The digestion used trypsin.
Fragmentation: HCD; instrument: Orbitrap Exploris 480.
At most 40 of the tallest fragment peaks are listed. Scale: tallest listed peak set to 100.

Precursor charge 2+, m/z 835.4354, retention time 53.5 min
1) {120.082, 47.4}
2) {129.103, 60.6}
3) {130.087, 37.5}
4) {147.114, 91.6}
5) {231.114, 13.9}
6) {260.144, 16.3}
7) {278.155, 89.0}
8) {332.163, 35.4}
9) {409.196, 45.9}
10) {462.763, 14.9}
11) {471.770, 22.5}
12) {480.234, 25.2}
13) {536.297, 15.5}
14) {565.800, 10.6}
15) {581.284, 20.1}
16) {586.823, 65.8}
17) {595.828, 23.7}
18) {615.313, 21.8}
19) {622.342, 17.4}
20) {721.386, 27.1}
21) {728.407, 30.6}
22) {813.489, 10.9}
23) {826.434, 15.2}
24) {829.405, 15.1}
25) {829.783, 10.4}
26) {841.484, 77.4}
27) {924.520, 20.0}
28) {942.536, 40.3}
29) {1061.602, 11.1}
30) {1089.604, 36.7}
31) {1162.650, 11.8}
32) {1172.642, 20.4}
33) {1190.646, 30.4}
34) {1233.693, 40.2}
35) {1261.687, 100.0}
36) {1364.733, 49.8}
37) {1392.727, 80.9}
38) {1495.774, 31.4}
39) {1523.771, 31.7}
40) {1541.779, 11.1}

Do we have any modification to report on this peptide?
Modifications to report: none.

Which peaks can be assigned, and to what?
* 147.11 = y1 +K
* 278.16 = y2 +M
* 409.20 = y3 +M
* 480.23 = y4 +A
* 581.28 = y5 +T
* 829.41 = y7 +TF
* 721.39 = y12++
* 615.31 = b5
* 841.48 = b7 +II
* 942.54 = b8 +T
* 471.77 = b8++
* 1089.60 = b9 +F
* 1190.65 = b10 +T
* 595.83 = b10++
* 1261.69 = b11 +A
* 1392.73 = b12 +M
* 1523.77 = b13 +M
* 129.10 = y1-H2O
* 130.09 = y1-NH3
* 260.14 = y2-H2O
* 924.52 = b8-H2O
* 462.76 = b8-H2O++
* 536.30 = b9-H2O++
* 1172.64 = b10-H2O
* 586.82 = b10-H2O++
* 622.34 = b11-H2O++
* 813.49 = a7
* 1061.60 = a9
* 1162.65 = a10
* 1233.69 = a11
* 1364.73 = a12
* 1495.77 = a13
* 826.43 = prec-H2O++
* 120.08 = F immonium

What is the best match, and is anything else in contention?
#1 LDRTEIITFTAMMK - very high, 99%

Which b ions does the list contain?
b5, b7, b8, b9, b10, b11, b12 and b13.